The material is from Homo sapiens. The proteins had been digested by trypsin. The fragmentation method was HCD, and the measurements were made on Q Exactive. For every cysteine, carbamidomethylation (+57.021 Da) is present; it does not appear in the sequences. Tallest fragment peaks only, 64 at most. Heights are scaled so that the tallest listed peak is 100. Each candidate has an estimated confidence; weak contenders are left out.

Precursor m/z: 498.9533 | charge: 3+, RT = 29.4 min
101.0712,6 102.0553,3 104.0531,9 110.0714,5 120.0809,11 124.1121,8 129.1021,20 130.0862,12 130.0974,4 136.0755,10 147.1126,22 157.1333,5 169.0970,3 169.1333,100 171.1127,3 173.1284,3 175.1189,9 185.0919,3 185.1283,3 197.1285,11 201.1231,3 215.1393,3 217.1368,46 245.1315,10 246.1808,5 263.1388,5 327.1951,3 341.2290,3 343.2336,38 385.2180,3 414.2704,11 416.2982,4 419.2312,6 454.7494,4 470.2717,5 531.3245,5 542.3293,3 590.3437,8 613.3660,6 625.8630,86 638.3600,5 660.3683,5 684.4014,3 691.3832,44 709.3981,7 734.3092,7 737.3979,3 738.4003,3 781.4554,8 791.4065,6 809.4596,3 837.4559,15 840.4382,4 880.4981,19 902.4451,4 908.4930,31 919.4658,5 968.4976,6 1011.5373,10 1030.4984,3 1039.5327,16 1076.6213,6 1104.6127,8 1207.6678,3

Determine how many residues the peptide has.
14 amino acid residues.

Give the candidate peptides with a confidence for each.
LMALREPAAQAPVK
Probability: 0.99

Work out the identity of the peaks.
[(169.1333, "int(PV-CO)"), (625.8630, "y12^2+"), (217.1368, "a2"), (691.3832, "y13^2+"), (343.2336, "y3"), (147.1126, "y1"), (129.1021, "y1-H2O"), (130.0862, "y1-NH3"), (197.1285, "int(PV)"), (414.2704, "y4"), (245.1315, "b2"), (104.0531, "imm. M"), (781.4554, "y8"), (590.3437, "y11^2+"), (613.3660, "y6"), (101.0712, "imm. Q"), (246.1808, "y2"), (470.2717, "int(ALRE)"), (157.1333, "int(AL-CO)"), (102.0553, "imm. E"), (169.0970, "int(PA)"), (684.4014, "y7"), (542.3293, "y5"), (185.1283, "int(AL)"), (341.2290, "int(ALR)")]